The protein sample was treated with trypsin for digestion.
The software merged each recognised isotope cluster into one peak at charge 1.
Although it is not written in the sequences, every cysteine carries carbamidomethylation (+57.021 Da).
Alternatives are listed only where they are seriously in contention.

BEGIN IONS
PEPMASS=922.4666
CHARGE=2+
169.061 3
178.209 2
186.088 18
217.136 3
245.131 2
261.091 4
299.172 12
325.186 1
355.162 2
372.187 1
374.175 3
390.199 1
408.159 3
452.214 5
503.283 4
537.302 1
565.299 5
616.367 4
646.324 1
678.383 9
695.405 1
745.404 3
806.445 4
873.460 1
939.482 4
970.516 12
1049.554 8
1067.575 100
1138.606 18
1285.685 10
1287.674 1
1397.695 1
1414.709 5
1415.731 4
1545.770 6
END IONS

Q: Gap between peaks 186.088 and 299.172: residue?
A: It works out to 113.084, which fits leucine or isoleucine (L/I) (residue mass 113.084).

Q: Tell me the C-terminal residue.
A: The residue is lysine (K).

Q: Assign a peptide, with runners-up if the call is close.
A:
* GQLMEFAPPQELLQDK - very strong

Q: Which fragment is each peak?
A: b_2-NH3+ 169.061; b_2+ 186.088; LM-CO internal 217.136; LM internal 245.131; ME internal 261.091; b_3+ 299.172; PQE internal 355.162; y_3-H2O+ 372.187; LME internal 374.175; y_3+ 390.199; MEF internal 408.159; PPQE internal 452.214; y_4+ 503.283; PPQEL internal 565.299; y_5+ 616.367; PPQELL internal 678.383; y_6+ 745.404; y_7+ 873.460; y_8+ 970.516; y_9-H2O+ 1049.554; y_9+ 1067.575; y_10+ 1138.606; y_11+ 1285.685; y_12-NH3+ 1397.695; y_12+ 1414.709; y_13+ 1545.770